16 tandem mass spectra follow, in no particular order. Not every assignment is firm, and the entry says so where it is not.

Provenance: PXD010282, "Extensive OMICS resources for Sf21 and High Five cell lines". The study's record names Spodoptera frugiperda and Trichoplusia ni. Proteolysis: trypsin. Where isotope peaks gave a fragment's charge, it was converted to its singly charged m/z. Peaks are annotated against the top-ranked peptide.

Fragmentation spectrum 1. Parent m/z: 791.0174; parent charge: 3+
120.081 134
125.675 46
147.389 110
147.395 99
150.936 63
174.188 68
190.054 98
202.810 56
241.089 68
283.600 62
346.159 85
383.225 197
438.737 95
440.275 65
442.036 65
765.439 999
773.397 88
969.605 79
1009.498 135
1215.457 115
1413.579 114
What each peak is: none made
Possible identities: no reliable match

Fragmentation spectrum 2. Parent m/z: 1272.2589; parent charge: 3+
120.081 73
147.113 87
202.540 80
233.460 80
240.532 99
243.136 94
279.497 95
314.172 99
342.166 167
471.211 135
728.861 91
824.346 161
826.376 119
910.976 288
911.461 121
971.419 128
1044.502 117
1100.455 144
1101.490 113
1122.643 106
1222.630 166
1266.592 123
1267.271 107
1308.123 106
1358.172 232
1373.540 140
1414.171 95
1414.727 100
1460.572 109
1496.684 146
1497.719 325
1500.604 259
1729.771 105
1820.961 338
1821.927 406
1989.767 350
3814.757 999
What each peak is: none made
Possible identities: no peptide assigned

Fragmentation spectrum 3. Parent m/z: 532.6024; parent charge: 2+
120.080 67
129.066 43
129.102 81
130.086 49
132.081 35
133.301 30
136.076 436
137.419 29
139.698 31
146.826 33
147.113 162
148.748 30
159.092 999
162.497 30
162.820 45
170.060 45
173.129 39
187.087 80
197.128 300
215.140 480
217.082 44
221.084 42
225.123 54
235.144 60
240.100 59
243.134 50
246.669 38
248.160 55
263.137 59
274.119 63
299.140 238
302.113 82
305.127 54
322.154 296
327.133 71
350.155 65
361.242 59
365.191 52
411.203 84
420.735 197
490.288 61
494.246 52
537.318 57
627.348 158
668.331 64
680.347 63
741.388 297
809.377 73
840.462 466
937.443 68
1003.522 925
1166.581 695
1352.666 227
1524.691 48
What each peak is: none made
Possible identities: none found

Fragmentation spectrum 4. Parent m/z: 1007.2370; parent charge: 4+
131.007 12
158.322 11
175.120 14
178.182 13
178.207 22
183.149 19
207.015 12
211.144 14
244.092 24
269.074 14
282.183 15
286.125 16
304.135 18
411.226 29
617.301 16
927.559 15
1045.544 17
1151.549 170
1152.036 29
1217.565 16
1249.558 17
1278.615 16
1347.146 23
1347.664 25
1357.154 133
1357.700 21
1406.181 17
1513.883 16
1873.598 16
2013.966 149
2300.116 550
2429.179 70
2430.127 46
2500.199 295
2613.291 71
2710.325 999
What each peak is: 175.12 y1+, 2300.12 y20+, 2429.18 y21+, 2500.20 y22+, 2613.29 y23+, 2710.33 y24+, 304.14 b3+, 617.30 b6+, 1347.15 y24-NH3++, 286.13 b3-H2O+, 183.15 internal PI-CO, 211.14 internal PI, 244.09 internal DQ, 282.18 internal PIA, 411.23 internal PIAE
Possible identities:
1. MTAAELELDQDVPIAEPQEQDEERDKETAAAVTNIR, high
PTMs: none; Elemental formula: C167H273N47O66S; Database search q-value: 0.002

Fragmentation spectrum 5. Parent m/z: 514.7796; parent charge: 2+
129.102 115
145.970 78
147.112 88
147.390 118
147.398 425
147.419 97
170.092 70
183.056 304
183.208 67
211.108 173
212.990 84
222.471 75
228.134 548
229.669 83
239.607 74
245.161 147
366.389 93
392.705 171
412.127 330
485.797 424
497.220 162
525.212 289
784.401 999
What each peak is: none made
Possible identities: unknown

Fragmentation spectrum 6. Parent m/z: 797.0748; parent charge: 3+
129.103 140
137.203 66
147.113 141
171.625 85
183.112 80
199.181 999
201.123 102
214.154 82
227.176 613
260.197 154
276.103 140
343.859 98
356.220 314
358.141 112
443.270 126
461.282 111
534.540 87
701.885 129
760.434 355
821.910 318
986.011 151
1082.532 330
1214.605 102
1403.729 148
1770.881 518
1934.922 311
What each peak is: none made
Possible identities: unknown

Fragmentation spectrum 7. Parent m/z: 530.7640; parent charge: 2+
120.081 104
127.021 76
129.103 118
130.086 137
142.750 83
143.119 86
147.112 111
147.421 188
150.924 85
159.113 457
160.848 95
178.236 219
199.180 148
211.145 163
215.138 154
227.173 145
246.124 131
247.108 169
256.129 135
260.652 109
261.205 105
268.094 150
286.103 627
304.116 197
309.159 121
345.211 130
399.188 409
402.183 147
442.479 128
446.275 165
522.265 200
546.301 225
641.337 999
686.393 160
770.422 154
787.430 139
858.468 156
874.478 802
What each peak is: none made
Possible identities: none found

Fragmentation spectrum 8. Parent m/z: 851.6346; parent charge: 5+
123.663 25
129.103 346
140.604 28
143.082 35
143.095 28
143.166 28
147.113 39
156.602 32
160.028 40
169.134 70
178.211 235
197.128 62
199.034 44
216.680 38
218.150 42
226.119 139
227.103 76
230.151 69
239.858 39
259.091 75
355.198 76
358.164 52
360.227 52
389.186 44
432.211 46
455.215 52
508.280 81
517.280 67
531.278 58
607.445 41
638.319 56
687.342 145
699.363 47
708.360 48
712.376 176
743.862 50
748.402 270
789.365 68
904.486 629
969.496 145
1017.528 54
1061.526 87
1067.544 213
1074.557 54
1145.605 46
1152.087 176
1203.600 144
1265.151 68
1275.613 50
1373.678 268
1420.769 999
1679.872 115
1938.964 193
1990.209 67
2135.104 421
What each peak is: 147.11 y1+, 218.15 y2+, 360.23 y4+, 708.36 y7+, 904.49 y9+, 1420.77 y14+, 1679.87 y17+, 969.50 y19++, 1067.54 y21++, 432.21 b4+, 531.28 b5+, 789.37 b7+, 1373.68 b12+, 687.34 b12++, 129.10 y1-H2O+, 508.28 y10-NH3++, 1938.96 b36-H2O++, 143.08 internal AA, 169.13 internal VP-CO, 197.13 internal VP, 226.12 internal PQ, 227.10 internal PE, 230.15 internal TK, 259.09 internal EE, 355.20 internal PEK, 455.22 internal EEVP, 517.28 internal PSGFK
Possible identities:
1. SDTKVEEKVEEVPEKPQPAPVEESTAPSGFKPVNYAAAAK, high
PTMs: none; Elemental formula: C188H297N47O65; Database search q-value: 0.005

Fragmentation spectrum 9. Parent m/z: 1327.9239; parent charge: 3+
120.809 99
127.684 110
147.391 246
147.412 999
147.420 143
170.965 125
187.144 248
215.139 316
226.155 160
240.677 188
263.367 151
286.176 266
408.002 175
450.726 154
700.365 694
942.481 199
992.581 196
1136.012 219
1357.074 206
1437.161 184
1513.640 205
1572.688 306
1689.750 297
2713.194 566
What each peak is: 700.37 y6+, 942.48 y8+, 2713.19 y25+, 215.14 b2+, 286.18 b3+, 1513.64 y28-H2O++, 187.14 a2+
Possible identities:
1. TLAAM(+15.99)TSFVESDGEGAEPKPSVSEDDEEDELPARDEL, low

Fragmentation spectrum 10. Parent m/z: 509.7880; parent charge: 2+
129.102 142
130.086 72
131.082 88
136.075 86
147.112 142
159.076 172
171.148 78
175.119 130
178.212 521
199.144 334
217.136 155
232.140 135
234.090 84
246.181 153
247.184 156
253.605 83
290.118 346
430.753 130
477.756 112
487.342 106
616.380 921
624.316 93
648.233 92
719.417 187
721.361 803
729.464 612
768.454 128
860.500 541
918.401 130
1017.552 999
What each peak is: 147.11 y1+, 487.34 y4+, 616.38 y5+, 729.46 y6+, 860.50 y7+, 430.75 y7++, 159.08 b2+, 290.12 b3+, 129.10 y1-H2O+, 130.09 y1-NH3+, 131.08 a2+
Possible identities:
1. SAMIEALRK, high
PTMs: none; Elemental formula: C43H79N13O13S; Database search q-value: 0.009

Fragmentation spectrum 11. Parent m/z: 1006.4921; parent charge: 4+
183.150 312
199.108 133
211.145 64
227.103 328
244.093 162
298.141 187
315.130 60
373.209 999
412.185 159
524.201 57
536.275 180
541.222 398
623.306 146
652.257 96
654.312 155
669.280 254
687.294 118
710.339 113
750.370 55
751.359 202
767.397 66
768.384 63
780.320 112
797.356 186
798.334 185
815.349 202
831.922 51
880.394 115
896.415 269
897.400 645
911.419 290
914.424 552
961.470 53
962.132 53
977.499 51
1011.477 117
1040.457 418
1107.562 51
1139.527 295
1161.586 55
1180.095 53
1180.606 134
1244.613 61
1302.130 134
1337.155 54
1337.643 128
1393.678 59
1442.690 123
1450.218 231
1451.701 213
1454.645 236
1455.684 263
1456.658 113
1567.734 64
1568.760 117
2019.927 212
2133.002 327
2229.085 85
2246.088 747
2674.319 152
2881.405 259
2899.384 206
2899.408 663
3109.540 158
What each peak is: 373.21 y3+, 536.28 y4+, 623.31 y5+, 710.34 y6+, 797.36 y7+, 911.42 y8+, 1040.46 y9+, 1139.53 y10+, 1454.65 y13+, 1567.73 y14+, 2019.93 y18+, 2133.00 y19+, 2246.09 y20+, 1180.10 y21++, 1244.61 y22++, 1337.16 y24++, 2899.38 y26+, 1450.22 y26++, 3109.54 y28+, 244.09 b2+, 687.29 b6+, 815.35 b7+, 914.42 b8+, 1011.48 b9+, 2229.09 y20-NH3+, 2881.41 y26-H2O+, 669.28 b6-H2O+, 798.33 b7-NH3+, 896.42 b8-H2O+, 897.40 b8-NH3+, 183.15 internal PI-CO, 199.11 internal PE-CO, 211.15 internal PI, 227.10 internal PE, 298.14 internal PEA, 315.13 internal EAN, 412.19 internal PEAN, 541.22 internal PEANE, 654.31 internal PEANEI, 1180.61 y21++ iso1
Possible identities:
1. ENIDNTQVPIPEANEILINSNHISEVVENSSSYPEK, very high
PTMs: none; Elemental formula: C172H272N46O65; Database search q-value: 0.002

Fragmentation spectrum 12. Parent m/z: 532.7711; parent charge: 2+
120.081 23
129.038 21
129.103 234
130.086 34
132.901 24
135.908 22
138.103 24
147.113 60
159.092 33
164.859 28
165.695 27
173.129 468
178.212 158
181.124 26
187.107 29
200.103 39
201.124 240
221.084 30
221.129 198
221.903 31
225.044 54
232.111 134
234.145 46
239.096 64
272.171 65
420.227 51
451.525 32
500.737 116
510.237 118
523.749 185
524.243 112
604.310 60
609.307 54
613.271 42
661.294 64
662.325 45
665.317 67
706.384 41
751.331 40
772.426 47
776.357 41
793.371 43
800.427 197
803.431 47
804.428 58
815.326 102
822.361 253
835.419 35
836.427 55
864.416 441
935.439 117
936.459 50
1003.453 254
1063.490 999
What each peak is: none made
Possible identities: unassigned

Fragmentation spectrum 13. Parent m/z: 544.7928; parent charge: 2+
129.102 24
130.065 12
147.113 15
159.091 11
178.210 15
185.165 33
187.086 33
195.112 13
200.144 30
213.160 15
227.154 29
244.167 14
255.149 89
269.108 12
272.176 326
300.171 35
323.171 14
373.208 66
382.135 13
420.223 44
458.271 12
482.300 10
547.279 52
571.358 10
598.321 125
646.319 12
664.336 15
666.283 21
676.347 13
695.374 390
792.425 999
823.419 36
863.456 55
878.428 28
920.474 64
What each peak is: none made
Possible identities: unidentified

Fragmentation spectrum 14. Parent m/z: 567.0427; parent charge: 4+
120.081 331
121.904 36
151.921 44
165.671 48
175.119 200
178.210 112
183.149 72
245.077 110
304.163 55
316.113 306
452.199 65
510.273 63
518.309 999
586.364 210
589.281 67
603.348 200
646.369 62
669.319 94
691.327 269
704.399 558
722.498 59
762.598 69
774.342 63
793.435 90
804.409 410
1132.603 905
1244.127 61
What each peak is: none made
Possible identities: unassigned

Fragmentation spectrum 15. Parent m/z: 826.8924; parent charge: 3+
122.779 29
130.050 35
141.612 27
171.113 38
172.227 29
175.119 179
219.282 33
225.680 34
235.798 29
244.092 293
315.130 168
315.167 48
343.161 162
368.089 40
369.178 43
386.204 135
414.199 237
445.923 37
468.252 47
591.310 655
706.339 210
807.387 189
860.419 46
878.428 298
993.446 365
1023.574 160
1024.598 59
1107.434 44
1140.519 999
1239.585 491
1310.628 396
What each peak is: none made
Possible identities: unassigned

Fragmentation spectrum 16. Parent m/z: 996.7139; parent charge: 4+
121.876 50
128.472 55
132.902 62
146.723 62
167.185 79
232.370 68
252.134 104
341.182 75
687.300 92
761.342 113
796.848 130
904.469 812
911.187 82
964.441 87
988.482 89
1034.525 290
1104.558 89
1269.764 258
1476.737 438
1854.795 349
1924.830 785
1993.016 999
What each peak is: 904.47 y8+, 1104.56 y10+, 1476.74 y14+, 687.30 b13++, 1924.83 b18+, 341.18 internal APAT
Possible identities:
1. WEAHSPHSASPDAFAFDAPATAAATPSSTAEPTSTETLR, low